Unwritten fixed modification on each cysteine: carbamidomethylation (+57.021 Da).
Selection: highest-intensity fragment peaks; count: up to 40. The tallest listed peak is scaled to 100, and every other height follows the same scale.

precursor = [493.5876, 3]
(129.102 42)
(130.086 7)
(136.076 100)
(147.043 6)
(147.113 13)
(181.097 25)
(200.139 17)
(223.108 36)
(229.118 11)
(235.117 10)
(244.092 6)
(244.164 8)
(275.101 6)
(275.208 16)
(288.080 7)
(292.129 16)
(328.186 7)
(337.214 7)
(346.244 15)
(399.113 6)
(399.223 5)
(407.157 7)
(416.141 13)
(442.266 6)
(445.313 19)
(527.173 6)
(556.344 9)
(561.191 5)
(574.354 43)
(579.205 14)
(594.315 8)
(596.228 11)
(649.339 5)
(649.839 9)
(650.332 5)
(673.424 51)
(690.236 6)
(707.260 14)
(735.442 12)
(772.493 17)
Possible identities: {"YQDGDQVVEVAKK": 0.99}
Modifications: none
Chemical formula: C64H103N17O23
Precursor error: -0.2 ppm
Matched intensity: 80%
Cleavages seen: 10 of 12
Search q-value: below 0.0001
Precursor neutral mass: 1477.741 Da
Matched peaks:
(129.102 42) y1-H2O
(130.086 7) y1-NH3
(136.076 100) imm(Y)
(147.043 6) ?
(147.113 13) y1
(181.097 25) ?
(200.139 17) int(AK)
(223.108 36) ?
(229.118 11) int(VE)
(235.117 10) ?
(244.092 6) int(QD)
(244.164 8) ?
(275.101 6) b2-NH3
(275.208 16) y2
(288.080 7) int(DGD)
(292.129 16) b2
(328.186 7) int(VVE)
(337.214 7) y6 2+
(346.244 15) y3
(399.113 6) ?
(399.223 5) int(VEVA)
(407.157 7) b3
(416.141 13) int(QDGD)
(442.266 6) y8-NH3 2+
(445.313 19) y4
(527.173 6) ?
(556.344 9) y5-H2O
(561.191 5) b5-H2O
(574.354 43) y5
(579.205 14) b5
(594.315 8) y11 2+
(596.228 11) ?
(649.339 5) y12-H2O 2+
(649.839 9) y12-NH3 2+
(650.332 5) ?
(673.424 51) y6
(690.236 6) b6-NH3
(707.260 14) b6
(735.442 12) ?
(772.493 17) y7

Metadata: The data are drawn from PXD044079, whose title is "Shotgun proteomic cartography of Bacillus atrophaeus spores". The sample is from Bacillus atrophaeus ATCC 9372. The sample: strain: ATCC 9372; material: spores; extract: SDS-PAGE single band, trypsin digest. Proteolytic enzyme: trypsin. Instrument | Q Exactive HF.